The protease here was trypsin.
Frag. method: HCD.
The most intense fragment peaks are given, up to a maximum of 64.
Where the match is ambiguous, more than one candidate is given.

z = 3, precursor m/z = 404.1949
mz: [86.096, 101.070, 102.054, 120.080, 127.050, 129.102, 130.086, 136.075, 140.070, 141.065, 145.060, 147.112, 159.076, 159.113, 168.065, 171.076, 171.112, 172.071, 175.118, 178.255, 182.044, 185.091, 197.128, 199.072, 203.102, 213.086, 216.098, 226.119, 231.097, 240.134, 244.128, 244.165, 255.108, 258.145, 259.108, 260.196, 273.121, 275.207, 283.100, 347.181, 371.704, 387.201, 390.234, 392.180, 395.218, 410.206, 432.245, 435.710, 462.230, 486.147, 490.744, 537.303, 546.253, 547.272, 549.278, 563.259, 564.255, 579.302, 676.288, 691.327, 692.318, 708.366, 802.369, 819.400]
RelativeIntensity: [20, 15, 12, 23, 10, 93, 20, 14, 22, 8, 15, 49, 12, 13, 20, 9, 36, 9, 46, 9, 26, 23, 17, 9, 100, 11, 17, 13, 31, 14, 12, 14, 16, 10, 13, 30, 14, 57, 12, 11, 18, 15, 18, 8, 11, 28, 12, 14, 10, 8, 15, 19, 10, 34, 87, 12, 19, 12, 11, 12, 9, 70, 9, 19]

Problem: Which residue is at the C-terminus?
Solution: K, lysine.

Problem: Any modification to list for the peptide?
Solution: No modifications to list.

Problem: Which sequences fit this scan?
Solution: TEGSQGNFDKK (confidence 99%)

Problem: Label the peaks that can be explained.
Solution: y1 +K 147.112; y2 +K 275.207; y3 +D 390.234; y4 +F 537.303; y6 +GN 708.366; y8^2 +SQ 462.230; y9^2 +G 490.744; b2 +TE 231.097; y1-H2O 129.102; y1-NH3 130.086; y7-NH3 819.400; y7-NH3^2 410.206; y10-H2O^2 546.253; b2-H2O 213.086; a2 203.102; int GSQ-H2O 255.108; int GSQ 273.121; Q immonium 101.070; E immonium 102.054; F immonium 120.080

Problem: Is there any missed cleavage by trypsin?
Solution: Uncut after K10; total 1.

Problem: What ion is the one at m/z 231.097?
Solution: It is b2 at m/z 231.097: the first 2 residues (TE), charge 1+.

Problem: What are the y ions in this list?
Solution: y1, y2, y3, y4, y6, y8 and y9.

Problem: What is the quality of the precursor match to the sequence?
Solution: Taking 404.1948 as the calculated m/z, the error equals +0.2 ppm.